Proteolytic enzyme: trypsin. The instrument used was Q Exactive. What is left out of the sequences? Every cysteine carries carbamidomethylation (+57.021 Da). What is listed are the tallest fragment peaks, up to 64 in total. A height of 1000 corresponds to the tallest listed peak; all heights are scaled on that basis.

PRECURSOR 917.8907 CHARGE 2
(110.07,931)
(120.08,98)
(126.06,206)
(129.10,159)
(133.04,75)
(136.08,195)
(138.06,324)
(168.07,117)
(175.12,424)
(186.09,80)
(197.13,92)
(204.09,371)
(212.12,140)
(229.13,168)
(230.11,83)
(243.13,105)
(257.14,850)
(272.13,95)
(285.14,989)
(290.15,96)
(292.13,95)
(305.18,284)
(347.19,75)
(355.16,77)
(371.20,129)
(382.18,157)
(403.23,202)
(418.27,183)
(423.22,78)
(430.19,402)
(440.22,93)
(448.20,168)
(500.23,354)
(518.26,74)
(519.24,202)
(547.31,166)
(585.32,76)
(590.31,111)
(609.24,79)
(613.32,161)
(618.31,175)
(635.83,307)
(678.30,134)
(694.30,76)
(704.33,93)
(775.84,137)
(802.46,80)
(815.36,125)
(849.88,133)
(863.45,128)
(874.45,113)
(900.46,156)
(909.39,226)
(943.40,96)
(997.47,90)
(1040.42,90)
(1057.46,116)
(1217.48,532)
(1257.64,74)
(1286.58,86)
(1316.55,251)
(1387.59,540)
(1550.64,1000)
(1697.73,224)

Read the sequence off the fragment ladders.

The precursor sits at m/z 917.8907 with charge 2+, so the neutral mass is 1833.767 Da.

In the y series, reading runs from the C-terminus and begins at water plus a proton (19.018):
y1 175.12: +156.10 = R
y2 290.15: +115.03 = D
y3 403.23: +113.08 = L/I
y4 518.26: +115.03 = D
y5 678.30: +160.04 = C(+57.02)
y6 815.36: +137.06 = H
y8 1057.46: +242.10 = tentatively N + Q, order unknown
y9 1217.48: +160.02 = C(+57.02)
y10 1316.55: +99.07 = V
y11 1387.59: +71.04 = A
y12 1550.64: +163.05 = Y
y13 1697.73: +147.09 = F
Beyond the last y ion, up to the whole peptide (MH+): 137.04 = H

b ladder as read from the N-terminus, with a proton (1.007) as the base:
b2 285.14: +284.13 = tentatively F + H, order unknown
b3 448.20: +163.06 = Y
b4 519.24: +71.04 = A
b5 618.31: +99.07 = V

Combined: HFYAVC(242.10 Da)HCDLDR. These steps give only the mass of each gap. Mass does not tell L from I, so L stands for either.

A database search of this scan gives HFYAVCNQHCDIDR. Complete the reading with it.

NQ weighs 242.102, for the gap of 242.10.
Whole peptide: calculated 1833.768 Da, measured 1833.767.

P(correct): 0.99
Explained peaks: {"110.07": "imm(H)", "120.08": "imm(F)", "133.04": "imm(C(cam))", "136.08": "imm(Y)", "175.12": "y1", "257.14": "a2", "285.14": "b2", "290.15": "y2", "382.18": "int. FYA", "403.23": "y3", "430.19": "b3-H2O", "448.20": "b3", "518.26": "y4", "519.24": "b4", "590.31": "a5", "609.24": "y9²⁺", "618.31": "b5", "678.30": "y5", "694.30": "y11²⁺", "775.84": "y12²⁺", "815.36": "y6", "909.39": "precursor-NH3²⁺", "943.40": "y7", "1040.42": "y8-NH3", "1057.46": "y8", "1217.48": "y9", "1316.55": "y10", "1387.59": "y11", "1550.64": "y12", "1697.73": "y13"}